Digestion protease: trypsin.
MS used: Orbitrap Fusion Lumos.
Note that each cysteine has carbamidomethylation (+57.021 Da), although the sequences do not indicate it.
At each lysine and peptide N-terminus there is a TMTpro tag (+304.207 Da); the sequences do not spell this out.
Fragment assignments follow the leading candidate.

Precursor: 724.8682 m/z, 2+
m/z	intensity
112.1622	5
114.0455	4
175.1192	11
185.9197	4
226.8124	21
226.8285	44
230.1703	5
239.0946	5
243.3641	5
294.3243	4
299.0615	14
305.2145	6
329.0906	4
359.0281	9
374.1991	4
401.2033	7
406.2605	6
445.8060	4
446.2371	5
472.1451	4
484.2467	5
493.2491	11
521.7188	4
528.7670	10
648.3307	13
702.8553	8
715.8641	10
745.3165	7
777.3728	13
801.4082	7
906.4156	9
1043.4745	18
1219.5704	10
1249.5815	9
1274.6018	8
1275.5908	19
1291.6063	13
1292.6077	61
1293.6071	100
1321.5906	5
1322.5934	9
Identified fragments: 1043.47 -> y9, 777.37 -> y7, 648.33 -> y6, 493.25 -> b6-H2O 2+, 175.12 -> y1, 528.77 -> b7-H2O 2+, 715.86 -> p-H2O 2+, 906.42 -> y8, 1274.60 -> b9, 801.41 -> b4, 305.21 -> intact tag, 406.26 -> b1, 446.24 -> y4
Best candidate: THEQ[+0.9840]TTAAER
Certainty: firm
Runners-up: -
Modifications: deamidation on Q4
Mass error: -0.6 ppm
Explained intensity: 24%
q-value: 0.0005
Residues whose order the peaks leave open: A7-E9